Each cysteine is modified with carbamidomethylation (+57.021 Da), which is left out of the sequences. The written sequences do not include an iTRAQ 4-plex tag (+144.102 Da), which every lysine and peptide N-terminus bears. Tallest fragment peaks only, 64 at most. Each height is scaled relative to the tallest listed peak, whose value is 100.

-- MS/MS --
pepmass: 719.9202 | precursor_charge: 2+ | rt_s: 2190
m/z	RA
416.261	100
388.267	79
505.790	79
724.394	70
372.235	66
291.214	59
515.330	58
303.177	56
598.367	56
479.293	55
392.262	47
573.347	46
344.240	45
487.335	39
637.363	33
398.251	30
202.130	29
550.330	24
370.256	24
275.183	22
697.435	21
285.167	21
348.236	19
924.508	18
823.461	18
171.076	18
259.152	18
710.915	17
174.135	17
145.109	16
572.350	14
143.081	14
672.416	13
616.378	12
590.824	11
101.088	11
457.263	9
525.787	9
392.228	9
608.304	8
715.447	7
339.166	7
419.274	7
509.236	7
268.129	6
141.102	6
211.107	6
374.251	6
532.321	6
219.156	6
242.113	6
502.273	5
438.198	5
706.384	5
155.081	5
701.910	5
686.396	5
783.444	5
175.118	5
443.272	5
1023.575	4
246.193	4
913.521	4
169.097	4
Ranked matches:
1. GTLVTVSSASTK (confidence 0.99)
Mods: only the fixed ones | Theoretical neutral mass: 1437.8282 Da | Precursor mass error: -1.7 ppm | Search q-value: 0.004 | Protein: Immunoglobulin gamma-1 heavy chain (P0DOX5) | Location: 112-123 | Taxon: Homo sapiens | Measured neutral mass: 1437.826 Da | Termini: one end was not made by the enzyme | Order taken from the database: none
Annotated peaks:
m/z 416.261: b(3)+
m/z 388.267: a(3)+
m/z 724.394: y(6)+
m/z 291.214: y(1)+
m/z 515.330: b(4)+
m/z 303.177: b(2)+
m/z 598.367: b(5)-H2O+
m/z 479.293: y(3)+
m/z 392.262: y(2)+
m/z 487.335: a(4)+
m/z 637.363: y(5)+
m/z 398.251: b(3)-H2O+
m/z 202.130: b(1)+
m/z 550.330: y(4)+
m/z 275.183: a(2)+
m/z 697.435: b(6)-H2O+
m/z 285.167: b(2)-H2O+
m/z 924.508: y(8)+
m/z 823.461: y(7)+
m/z 710.915: parent-H2O++
m/z 174.135: a(1)+
m/z 145.109: whole tag
m/z 616.378: b(5)+
m/z 715.447: b(6)+
m/z 374.251: y(2)-H2O+
m/z 532.321: y(4)-H2O+
m/z 706.384: y(6)-H2O+
m/z 1023.575: y(9)+

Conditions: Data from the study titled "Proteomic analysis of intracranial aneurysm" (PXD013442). Organism: Homo sapiens. Sample conditions: material: brain vessel tissue; groups in itraq mix: control and three intracranial aneurysm subgroups (pooled). For digestion, trypsin was used. Acquired on LTQ Orbitrap with HCD.